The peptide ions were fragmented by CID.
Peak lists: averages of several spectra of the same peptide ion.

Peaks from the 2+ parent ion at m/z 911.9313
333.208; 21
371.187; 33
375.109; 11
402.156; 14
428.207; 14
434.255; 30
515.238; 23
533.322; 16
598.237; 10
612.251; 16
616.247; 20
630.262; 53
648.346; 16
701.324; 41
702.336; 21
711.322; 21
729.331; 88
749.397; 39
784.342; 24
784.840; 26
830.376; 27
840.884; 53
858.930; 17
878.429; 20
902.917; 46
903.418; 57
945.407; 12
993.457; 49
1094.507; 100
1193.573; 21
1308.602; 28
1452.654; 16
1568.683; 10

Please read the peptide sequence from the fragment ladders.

Given a precursor m/z of 911.9313 and a charge of 2+, the neutral mass equals 1821.848 Da.

y series from the C-terminal end, starting value H2O + H+ (19.018):
y? 333.208: +314.190 = a gap that may be K + W (this step gives no order)
y? 434.255: +101.047 = T
y? 533.322: +99.067 = V
y? 648.346: +115.024 = D
y? 749.397: +101.051 = T
y? 878.429: +129.032 = E
y? 993.457: +115.028 = D
y? 1094.507: +101.050 = T
y? 1193.573: +99.066 = V
y? 1308.602: +115.029 = D
y? 1452.654: +144.052 = a gap that may be G + S (this step gives no order)
Interval from the last y ion to the full peptide (MH+): 370.20 = a gap that this step does not resolve

The b series is read from the N-terminus and starts from a proton (1.007):
b? 371.187: +370.180 = a gap that this step does not resolve
b? 428.207: +57.020 = G
b? 515.238: +87.031 = S
b? 630.262: +115.024 = D
b? 729.331: +99.069 = V
b? 830.376: +101.045 = T
b? 945.407: +115.031 = D

Together the steps give [370.180 Da]GSDVTDETDVT[314.190 Da], with each open stretch written as its mass.

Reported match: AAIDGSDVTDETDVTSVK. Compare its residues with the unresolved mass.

The gap of 370.180 is AAID, calculated 370.185.
The gap of 314.190 is SVK, calculated 314.195.
The whole peptide comes to 1821.848 Da, against 1821.848 measured.

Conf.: almost certain
Annotation:
1094.507	y10
729.331	b8
903.418	precursor-H2O²⁺+i
630.262	b7
840.884	y16²⁺
993.457	y9
902.917	precursor-H2O²⁺
749.397	y7
371.187	b4
434.255	y4
1308.602	y12
830.376	b9
784.840	y15²⁺+i
784.342	y15²⁺
515.238	b6
1193.573	y11
333.208	y3
711.322	b8-H2O
878.429	y8
648.346	y6
612.251	b7-H2O
1452.654	y14
533.322	y5
428.207	b5
945.407	b10
375.109	int DGSD